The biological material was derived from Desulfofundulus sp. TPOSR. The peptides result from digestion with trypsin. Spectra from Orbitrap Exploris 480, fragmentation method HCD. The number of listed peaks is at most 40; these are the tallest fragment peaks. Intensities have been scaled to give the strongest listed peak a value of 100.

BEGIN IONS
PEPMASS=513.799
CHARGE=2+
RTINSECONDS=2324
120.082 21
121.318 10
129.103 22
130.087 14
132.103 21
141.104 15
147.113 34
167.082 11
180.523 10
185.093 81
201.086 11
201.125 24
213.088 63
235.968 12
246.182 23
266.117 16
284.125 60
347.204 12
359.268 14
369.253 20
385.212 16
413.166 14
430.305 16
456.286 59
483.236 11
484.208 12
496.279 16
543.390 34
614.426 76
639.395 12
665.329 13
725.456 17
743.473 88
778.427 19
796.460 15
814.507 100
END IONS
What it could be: {"DPAEALALVK": 0.99}
Modifications: none
Theoretical neutral mass: 1025.5757 Da
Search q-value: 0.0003
Precursor neutral mass: 1025.583 Da
Termini: one end was not made by the enzyme
Stretches of unproven order: none
Marked peaks: 129.10 y1-H2O | 130.09 y1-NH3 | 147.11 y1 | 185.09 a2 | 201.09 internal-AE | 213.09 b2 | 246.18 y2 | 266.12 b3-H2O | 284.13 b3 | 359.27 y3 | 369.25 internal-ALAL | 385.21 internal-AEAL | 413.17 b4 | 430.31 y4 | 456.29 y9++ | 484.21 b5 | 543.39 y5 | 614.43 y6 | 725.46 y7-H2O | 743.47 y7 | 814.51 y8